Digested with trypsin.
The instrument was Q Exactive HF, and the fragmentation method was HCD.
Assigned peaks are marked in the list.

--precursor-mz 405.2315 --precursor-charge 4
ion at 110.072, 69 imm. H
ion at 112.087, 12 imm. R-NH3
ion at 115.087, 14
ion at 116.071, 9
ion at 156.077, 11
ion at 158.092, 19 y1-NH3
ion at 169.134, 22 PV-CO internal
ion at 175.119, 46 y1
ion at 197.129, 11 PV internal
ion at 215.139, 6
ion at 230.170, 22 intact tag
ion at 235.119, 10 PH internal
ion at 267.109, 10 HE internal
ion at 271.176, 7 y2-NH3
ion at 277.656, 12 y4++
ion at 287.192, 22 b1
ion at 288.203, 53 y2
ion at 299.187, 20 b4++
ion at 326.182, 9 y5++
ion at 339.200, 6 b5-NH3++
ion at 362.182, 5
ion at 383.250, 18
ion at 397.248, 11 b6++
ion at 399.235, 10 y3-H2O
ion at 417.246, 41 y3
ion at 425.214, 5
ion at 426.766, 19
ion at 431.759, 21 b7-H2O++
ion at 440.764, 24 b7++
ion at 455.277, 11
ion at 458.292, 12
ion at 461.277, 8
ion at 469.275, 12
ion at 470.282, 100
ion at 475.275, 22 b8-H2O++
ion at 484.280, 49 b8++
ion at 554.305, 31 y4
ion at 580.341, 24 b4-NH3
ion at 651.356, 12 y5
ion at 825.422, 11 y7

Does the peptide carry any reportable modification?
Reportable modification: yes; a TMT 6/10/11-plex tag on the N-terminus.

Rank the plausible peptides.
[TMT6plex]-GPGRPVSSPHELR, probability 99%

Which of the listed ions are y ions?
y1, y2, y3, y4, y5 and y7.

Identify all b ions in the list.
b1, b4, b6, b7 and b8.

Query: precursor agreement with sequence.
The theoretical m/z is 405.2310, which gives an error of +1.2 ppm.